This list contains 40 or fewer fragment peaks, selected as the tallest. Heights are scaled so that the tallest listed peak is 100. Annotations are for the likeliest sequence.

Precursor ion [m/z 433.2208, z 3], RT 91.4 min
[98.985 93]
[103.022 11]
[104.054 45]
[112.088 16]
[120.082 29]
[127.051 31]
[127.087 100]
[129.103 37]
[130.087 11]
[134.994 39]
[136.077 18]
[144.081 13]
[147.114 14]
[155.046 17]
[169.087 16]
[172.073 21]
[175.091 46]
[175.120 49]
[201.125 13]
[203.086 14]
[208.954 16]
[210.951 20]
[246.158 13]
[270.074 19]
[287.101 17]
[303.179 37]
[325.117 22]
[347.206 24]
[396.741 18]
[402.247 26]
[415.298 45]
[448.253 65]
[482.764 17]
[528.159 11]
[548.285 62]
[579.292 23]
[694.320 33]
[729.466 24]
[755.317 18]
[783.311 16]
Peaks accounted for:
104.05,imm(M)
112.09,imm(R-NH3)
175.09,a2+
175.12,y1+
203.09,b2+
246.16,y2+
303.18,y3+
402.25,y4+
482.76,y10++
528.16,b5+
548.29,y11++
783.31,b8+
Shortlist: {"AMMGDIAALVGAR and a sodium ion in place of a proton (+21.982 Da), position not fixed by the fragments": "90%"}

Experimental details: Species in the dataset: Candidatus Kuenenia stuttgartensis and Candidatus Brocadia sapporoensis. Conditions of this sample: material: enrichment culture biomass. Proteolysis was carried out with trypsin. Measured on Q Exactive (HCD).